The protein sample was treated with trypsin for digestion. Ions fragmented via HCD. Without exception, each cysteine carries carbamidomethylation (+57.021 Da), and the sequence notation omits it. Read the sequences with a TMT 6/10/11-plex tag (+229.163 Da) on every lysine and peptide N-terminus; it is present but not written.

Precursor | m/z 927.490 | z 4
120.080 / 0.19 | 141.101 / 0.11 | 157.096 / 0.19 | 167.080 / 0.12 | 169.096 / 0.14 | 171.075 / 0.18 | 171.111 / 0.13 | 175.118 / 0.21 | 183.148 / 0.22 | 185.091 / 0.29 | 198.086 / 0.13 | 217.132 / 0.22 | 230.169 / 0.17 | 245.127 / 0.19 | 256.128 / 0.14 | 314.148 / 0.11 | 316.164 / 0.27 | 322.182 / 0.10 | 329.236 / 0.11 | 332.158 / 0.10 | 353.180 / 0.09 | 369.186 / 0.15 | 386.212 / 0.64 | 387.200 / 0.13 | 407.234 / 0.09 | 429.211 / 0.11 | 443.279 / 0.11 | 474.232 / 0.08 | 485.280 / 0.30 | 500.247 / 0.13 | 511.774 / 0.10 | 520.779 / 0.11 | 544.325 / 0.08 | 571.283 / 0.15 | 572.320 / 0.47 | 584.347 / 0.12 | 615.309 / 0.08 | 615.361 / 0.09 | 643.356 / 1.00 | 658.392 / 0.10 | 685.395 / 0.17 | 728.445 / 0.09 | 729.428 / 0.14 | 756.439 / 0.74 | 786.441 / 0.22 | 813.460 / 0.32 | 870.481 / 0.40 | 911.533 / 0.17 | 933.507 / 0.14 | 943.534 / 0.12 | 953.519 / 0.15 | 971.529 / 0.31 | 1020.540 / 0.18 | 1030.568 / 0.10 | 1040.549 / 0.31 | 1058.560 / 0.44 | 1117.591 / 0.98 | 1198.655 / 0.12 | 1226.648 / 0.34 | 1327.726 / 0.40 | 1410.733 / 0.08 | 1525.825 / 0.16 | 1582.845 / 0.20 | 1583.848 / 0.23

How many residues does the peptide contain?
35 residues in total.

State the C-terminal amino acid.
Arginine (R)

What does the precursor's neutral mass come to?
Evaluating 4 × (m/z − 1.00728) gives 3705.931 Da.

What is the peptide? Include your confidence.
VNEALGGTSPAPSPFAASLQGPTPLPSFTTVVPNR (0.99)

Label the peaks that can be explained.
643.36 = b4, 1117.59 = y10, 756.44 = b5, 386.21 = y3, 572.32 = b3, 1058.56 = b9, 1327.73 = y12, 870.48 = b7, 1226.65 = b11, 813.46 = b6, 1040.55 = b9-H2O, 971.53 = b8, 485.28 = y4, 185.09 = int(SP), 316.16 = int(PFA), 1583.85 = y15 isotope, 217.13 = int(PF-CO), 786.44 = y7, 175.12 = y1, 1582.85 = y15, 157.10 = int(SP-CO), 245.13 = int(PF), 120.08 = imm F, 1020.54 = y9, 230.17 = tag ion, 685.40 = y6, 1525.83 = y14, 571.28 = int(PSPFAA), 953.52 = b8-H2O, 369.19 = y3-NH3, 933.51 = y8, 169.10 = int(PA), 256.13 = int(SPA), 500.25 = int(PSPFA), 387.20 = int(PFAA), 171.11 = int(LG), 943.53 = a8, 167.08 = int(SP-H2O), 584.35 = y5, 1198.66 = a11, 443.28 = b2, 329.24 = b1, 314.15 = int(SPF-H2O), 429.21 = int(PSPF), 141.10 = int(PA-CO), 1030.57 = a9, 332.16 = int(SPF), 353.18 = int(SPAP), 728.45 = a5, 615.36 = a4, 474.23 = int(PFAAS), 544.33 = a3, 1410.73 = b13

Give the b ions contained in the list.
b1, b2, b3, b4, b5, b6, b7, b8, b9, b11 and b13.

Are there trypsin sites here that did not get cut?
Zero.

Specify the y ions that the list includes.
y1, y3, y4, y5, y6, y7, y8, y9, y10, y12, y14 and y15.

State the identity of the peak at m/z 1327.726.
The m/z 1327.726 peak is y12, meaning the last 12 residues (PLPSFTTVVPNR), charge 1+.